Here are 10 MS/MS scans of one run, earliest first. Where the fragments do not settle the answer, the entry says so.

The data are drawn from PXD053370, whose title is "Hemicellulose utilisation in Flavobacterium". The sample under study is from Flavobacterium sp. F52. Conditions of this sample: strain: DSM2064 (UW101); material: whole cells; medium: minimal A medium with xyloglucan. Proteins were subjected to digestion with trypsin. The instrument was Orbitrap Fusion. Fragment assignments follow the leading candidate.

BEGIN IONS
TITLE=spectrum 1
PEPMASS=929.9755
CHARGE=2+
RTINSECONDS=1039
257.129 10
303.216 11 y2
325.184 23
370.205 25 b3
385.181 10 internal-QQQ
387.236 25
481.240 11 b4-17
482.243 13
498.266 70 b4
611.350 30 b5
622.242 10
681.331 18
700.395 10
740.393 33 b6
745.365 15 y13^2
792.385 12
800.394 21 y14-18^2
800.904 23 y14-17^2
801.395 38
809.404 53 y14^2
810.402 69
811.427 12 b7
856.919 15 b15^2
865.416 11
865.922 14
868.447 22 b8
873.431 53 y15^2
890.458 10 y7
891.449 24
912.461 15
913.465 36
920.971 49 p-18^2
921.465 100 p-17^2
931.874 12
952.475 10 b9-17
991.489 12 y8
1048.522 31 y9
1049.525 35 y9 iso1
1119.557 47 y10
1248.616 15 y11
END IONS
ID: LQQQIEAGTSEEEIRK, almost certain
Molecular formula: C77H131N23O30

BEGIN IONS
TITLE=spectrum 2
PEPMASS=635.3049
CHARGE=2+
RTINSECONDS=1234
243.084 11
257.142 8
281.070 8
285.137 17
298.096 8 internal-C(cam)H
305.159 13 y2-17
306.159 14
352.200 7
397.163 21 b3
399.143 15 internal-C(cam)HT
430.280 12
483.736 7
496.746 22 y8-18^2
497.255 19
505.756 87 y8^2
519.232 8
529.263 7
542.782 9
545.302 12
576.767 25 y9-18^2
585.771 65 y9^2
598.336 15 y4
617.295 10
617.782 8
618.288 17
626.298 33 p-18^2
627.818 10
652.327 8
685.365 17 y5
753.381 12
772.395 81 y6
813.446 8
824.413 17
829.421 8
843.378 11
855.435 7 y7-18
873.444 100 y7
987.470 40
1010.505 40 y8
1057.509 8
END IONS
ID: VC(cam)HTSSYLFR, almost certain
Molecular formula: C56H84N16O16S

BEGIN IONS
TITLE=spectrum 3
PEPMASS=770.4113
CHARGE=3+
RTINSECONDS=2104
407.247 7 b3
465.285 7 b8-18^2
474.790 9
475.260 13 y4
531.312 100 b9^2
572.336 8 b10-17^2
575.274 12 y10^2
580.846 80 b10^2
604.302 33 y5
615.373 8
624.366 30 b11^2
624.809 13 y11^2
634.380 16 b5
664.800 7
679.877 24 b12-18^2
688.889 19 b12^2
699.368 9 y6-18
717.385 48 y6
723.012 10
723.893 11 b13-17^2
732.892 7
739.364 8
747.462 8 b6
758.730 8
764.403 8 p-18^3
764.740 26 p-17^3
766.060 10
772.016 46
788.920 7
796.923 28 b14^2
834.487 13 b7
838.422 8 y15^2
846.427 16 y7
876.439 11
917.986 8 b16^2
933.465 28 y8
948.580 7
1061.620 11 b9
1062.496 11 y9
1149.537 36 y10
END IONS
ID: RHINILSLNVSESEIENVSR, almost certain
Molecular formula: C97H165N31O34

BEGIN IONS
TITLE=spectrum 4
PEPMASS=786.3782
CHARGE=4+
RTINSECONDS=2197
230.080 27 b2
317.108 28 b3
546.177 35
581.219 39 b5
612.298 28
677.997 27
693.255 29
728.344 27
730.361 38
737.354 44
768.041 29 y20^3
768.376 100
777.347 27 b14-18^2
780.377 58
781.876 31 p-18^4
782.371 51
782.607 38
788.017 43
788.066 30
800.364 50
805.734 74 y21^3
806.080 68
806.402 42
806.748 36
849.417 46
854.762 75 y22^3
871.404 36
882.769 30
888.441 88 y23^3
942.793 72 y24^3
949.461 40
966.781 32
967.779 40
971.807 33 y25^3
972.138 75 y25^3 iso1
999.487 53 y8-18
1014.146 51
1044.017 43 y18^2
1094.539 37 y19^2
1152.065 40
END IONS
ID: NDSYTFLNTGSPHHVQIVDDLEHYNVK, highly likely
Molecular formula: C139H204N38O46

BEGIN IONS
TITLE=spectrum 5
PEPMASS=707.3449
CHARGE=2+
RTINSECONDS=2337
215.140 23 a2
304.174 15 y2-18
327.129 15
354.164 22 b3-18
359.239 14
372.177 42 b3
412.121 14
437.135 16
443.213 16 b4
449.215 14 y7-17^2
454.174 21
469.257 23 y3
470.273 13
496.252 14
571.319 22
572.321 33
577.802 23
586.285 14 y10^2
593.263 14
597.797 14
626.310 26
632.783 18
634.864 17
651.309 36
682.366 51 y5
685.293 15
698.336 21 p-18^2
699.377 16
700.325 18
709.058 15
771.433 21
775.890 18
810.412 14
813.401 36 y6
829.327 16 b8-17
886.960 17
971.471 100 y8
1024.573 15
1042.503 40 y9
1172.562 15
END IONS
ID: LEEAGTMNVFFR, almost certain
Molecular formula: C63H96N16O19S

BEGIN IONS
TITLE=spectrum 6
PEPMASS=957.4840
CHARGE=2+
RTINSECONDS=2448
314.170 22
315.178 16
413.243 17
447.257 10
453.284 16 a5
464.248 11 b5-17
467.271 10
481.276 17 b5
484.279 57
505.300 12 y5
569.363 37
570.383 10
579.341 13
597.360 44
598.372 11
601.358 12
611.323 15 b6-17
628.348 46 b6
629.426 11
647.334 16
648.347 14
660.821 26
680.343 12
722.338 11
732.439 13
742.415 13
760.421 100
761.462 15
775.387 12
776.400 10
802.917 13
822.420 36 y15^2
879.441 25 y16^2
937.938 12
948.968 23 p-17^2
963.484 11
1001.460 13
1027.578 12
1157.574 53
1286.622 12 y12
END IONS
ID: GVNPIFPTYGSEFSISAK, highly likely
Molecular formula: C89H132N20O27

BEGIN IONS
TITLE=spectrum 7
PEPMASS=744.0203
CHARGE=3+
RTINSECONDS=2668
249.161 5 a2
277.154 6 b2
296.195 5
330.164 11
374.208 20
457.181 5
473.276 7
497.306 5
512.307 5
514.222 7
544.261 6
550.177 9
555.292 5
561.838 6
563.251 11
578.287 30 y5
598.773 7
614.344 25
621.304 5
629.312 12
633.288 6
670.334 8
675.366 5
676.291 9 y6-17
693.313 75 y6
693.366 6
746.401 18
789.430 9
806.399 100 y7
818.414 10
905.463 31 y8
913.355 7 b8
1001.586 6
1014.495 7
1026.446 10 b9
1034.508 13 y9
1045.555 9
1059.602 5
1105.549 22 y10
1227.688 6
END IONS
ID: LYFGDDDSLVAEVIDNTTSR, highly likely
Molecular formula: C96H148N24O37

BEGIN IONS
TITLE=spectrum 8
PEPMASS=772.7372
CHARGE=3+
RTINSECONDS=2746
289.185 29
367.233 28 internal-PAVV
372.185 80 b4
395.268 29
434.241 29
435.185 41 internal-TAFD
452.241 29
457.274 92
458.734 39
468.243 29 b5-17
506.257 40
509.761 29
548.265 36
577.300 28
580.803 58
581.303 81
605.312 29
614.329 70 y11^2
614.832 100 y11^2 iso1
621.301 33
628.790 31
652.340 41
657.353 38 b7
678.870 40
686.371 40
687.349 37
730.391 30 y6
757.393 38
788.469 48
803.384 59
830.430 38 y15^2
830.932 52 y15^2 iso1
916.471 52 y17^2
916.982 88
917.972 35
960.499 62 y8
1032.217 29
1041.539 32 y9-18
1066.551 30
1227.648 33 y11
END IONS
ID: SVGQITAFDVAPAVVMFLGEHK, highly likely
Molecular formula: C106H166N26O30S

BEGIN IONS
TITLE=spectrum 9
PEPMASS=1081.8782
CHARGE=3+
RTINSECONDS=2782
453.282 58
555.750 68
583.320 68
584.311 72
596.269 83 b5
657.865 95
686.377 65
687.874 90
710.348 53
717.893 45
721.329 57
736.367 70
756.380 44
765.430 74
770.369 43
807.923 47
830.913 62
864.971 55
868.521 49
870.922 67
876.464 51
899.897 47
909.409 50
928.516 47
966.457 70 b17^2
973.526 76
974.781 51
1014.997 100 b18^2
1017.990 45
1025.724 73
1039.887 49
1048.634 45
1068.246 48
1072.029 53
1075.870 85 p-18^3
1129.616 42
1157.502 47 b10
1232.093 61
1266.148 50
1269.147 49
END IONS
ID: EHTDIIGEDFLTFLGENPLLNSYDIHLK, about even

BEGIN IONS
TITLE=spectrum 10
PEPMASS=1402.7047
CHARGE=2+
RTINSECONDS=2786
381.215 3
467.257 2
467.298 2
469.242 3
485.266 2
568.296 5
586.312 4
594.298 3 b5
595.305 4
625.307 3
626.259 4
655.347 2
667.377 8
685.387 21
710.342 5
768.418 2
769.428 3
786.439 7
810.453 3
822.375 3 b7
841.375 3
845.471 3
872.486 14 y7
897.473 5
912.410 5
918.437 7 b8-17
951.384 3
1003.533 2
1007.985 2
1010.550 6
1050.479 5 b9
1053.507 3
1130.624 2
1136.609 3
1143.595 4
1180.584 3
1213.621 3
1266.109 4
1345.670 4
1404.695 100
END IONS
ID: GLFEFNNLDPISIDEVEPWTEIVK, about even